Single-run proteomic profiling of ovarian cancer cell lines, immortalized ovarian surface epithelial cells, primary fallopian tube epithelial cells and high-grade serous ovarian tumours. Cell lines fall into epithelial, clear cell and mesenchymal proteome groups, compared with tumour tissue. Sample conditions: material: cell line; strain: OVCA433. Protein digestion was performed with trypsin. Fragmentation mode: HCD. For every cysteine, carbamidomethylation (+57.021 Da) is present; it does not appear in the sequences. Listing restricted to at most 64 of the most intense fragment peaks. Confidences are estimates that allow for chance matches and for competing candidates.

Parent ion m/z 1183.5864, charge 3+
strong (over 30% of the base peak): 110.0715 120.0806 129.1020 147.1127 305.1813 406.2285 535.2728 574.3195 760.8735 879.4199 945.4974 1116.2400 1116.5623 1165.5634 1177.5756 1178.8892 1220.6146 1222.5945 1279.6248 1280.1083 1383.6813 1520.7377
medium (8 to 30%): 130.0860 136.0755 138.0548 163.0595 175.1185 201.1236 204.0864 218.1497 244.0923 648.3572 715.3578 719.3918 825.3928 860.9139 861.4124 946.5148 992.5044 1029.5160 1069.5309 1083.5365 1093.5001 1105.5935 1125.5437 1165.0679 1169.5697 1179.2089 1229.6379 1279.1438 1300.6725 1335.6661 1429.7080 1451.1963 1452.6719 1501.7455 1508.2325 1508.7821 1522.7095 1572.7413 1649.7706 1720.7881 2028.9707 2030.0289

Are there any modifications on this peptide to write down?
No modification to report.

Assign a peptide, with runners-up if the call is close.
  SDLSELREVSLAEAQSLAEHYDILCAIETSAK [secure, 99%]

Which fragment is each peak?
m/z 147.1127: y1
m/z 218.1497: y2
m/z 305.1813: y3
m/z 406.2285: y4
m/z 535.2728: y5
m/z 648.3572: y6
m/z 719.3918: y7
m/z 879.4199: y8
m/z 992.5044: y9
m/z 1105.5935: y10
m/z 1220.6146: y11
m/z 1383.6813: y12
m/z 1520.7377: y13
m/z 760.8735: y13^2
m/z 1649.7706: y14
m/z 825.3928: y14^2
m/z 860.9139: y15^2
m/z 1029.5160: b9
m/z 1116.5623: b10
m/z 1229.6379: b11
m/z 1300.6725: b12
m/z 1429.7080: b13
m/z 715.3578: b13^2
m/z 1083.5365: b20^2
m/z 1165.0679: b21^2
m/z 1222.5945: b22^2
m/z 1335.6661: b24^2
m/z 1451.1963: b26^2
m/z 129.1020: y1-H2O
m/z 130.0860: y1-NH3
m/z 201.1236: y2-NH3
m/z 861.4124: y8-H2O
m/z 1177.5756: p-H2O^3
m/z 110.0715: Imm-H
m/z 136.0755: Imm-Y
m/z 1165.5634: b21^2 M+1